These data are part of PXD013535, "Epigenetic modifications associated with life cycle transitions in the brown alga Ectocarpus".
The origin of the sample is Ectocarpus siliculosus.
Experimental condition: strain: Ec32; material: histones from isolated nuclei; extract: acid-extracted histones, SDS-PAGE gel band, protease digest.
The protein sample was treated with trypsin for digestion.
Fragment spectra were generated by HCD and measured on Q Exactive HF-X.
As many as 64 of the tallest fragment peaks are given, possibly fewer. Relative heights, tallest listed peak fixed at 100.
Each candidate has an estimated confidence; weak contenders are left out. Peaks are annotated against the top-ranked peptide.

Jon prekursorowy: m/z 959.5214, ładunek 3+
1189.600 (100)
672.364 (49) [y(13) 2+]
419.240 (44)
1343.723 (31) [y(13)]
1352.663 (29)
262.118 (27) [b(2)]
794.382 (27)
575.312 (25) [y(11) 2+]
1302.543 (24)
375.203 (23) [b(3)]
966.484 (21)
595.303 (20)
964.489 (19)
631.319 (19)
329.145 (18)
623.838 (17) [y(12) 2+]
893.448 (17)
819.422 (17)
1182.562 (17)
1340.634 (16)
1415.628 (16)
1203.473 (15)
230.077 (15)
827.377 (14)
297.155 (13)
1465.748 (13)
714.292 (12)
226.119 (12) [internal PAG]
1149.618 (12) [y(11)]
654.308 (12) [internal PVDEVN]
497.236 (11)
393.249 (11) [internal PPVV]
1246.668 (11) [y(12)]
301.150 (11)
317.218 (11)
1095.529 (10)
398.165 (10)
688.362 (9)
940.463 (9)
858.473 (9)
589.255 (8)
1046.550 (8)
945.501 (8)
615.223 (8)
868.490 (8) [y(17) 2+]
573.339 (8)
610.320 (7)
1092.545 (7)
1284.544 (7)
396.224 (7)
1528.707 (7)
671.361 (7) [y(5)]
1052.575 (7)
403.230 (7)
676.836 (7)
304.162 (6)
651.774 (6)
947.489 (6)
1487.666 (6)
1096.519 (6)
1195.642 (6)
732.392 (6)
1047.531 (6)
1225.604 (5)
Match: FNLLPVDEVNPPVVPPPPAGGVPVYHR, fairly confident, 90%
Mods: none; Molecular formula: C136H206N34O35; Share of listed intensity explained: 26%; Cleavages seen: 7 of 26; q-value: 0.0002; Source protein: Alpha-dioxygenase (DOX, D8LJL3); Position in protein: 70-96; Organism: Ectocarpus siliculosus